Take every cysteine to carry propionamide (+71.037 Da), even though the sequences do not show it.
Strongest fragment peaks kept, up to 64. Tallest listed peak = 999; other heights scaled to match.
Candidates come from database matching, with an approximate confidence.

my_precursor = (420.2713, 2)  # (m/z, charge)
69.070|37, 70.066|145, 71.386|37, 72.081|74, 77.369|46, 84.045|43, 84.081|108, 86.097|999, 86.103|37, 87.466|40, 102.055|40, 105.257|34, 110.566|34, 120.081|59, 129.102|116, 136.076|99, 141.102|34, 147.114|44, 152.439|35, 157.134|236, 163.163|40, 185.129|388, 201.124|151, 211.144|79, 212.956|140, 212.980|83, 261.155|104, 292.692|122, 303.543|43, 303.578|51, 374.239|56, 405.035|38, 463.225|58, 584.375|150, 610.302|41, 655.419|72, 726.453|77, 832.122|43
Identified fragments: 147.114 y(1) +K; 261.155 y(2) +N; 374.239 y(3) +I; 584.375 y(5) +PL; 292.692 y(5)^2; 655.419 y(6) +A; 726.453 y(7) +A; 185.129 b(2) +IA; 129.102 y(1)-18; 157.134 a(2); 211.144 internal PL; 70.066 imm P; 84.081 imm K-17; 86.097 imm L/I
Assignment: IAAPLINK [0.99]
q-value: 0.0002 | Source protein: Coenzyme Q-binding protein COQ10 homolog B, mitochondrial (COQ10B, F1MK72) | Position in protein: 73-80 | Protein's organism: Bos taurus | Precursor neutral mass: 838.528 Da | Order not fixed by the main ion series: P4-L5

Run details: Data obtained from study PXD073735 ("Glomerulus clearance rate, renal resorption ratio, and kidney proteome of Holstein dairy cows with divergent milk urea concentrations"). In terms of species, the sample is from Bos taurus. Conditions of this sample: strain: German Holstein; material: kidney cortex and medulla; medium: total mixed ration, 15% crude protein. Proteins were digested with trypsin. Mass spectrometer used: Q Exactive HF.